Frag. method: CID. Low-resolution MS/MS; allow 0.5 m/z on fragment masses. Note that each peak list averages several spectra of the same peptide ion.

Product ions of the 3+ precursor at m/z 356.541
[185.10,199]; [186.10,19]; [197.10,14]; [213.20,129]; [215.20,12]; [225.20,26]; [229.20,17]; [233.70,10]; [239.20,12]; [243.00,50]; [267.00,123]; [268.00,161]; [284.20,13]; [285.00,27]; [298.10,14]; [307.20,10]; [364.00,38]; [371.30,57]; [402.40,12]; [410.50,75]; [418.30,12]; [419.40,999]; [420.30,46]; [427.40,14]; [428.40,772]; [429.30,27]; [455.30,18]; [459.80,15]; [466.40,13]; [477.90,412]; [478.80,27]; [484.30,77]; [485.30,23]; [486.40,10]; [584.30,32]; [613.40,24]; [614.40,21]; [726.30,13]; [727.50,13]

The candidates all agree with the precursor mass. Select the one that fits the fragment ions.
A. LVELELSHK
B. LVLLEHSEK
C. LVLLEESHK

A fits best. b and y ion matches: 14 for A, 4 for B and 6 for C.

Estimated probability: 0.99
Identified fragments: y3 at 371.30; y4 at 484.30; y5 at 613.40; y6^2 at 364.00; y7^2 at 428.40; y8^2 at 477.90; b2 at 213.20; b4 at 455.30; b5 at 584.30; y7-H2O^2 at 419.40; a2 at 185.10; y4 M+1 at 485.30